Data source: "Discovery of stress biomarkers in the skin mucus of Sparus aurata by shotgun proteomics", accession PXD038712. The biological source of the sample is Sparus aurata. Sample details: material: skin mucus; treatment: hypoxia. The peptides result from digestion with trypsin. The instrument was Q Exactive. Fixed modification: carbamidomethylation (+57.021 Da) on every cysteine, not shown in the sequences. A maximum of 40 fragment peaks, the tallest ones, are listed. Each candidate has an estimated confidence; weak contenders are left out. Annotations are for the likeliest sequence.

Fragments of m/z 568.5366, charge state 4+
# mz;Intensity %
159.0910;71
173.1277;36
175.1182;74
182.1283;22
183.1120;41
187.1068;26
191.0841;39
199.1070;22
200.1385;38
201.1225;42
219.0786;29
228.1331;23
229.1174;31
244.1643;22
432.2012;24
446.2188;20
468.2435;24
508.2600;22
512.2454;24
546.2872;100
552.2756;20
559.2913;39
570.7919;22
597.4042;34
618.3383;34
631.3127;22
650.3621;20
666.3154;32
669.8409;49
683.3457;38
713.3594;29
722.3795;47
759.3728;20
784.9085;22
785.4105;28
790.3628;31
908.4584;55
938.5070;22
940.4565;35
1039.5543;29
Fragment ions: imm. W at 159.0910, y1 at 175.1182, internal PT at 199.1070, a2 at 201.1225, b2 at 229.1174, b5-H2O at 468.2435, y4 at 546.2872, y9++ at 570.7919, y5-NH3 at 666.3154, y11++ at 669.8409, y5 at 683.3457, y12++ at 713.3594, y7 at 940.4565
Candidate sequences:
1. IDVGTLSCSPTTVAWHPHHR: 90%
Mods: only the fixed ones | Elemental formula: C99H151N31O29S | Mass error: +7.0 ppm | Intensity explained: 42% | Cleavages seen: 8 of 19 | Protein: Methylosome protein WDR77 (wdr77, A0A671TSP8) | Protein's organism: Sparus aurata | Measured neutral mass: 2270.117 Da